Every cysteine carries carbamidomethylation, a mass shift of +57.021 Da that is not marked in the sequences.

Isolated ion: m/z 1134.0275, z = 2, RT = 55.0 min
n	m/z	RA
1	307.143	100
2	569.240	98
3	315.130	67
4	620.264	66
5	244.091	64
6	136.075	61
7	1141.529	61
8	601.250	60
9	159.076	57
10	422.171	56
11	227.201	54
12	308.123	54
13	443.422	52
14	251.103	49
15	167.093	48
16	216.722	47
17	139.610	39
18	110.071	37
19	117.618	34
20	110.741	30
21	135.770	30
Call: TAQDANPLDSIDLSSAVFDCK
Reliability: 90%
Modifications: only the fixed ones
Theoretical neutral mass: 2266.0423 Da
Share of listed intensity explained: 38%
Bonds covered: 5 of 20
Measured neutral mass: 2266.040 Da
Order taken from the database: T1-N6, P7-I11, D12-V17, C20-K21
Peak labels: 307.143 = y2; 315.130 = internal AQD; 422.171 = y3; 569.240 = y4; 601.250 = b6; 1141.529 = y10

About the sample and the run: The sample under study is from Mus musculus. Conditions of this sample: material: keratinocytes; genotype: Cre-inducible TurboID-MAP3K1 transgenic. Proteolysis was carried out with trypsin. Setup: Orbitrap Eclipse, HCD.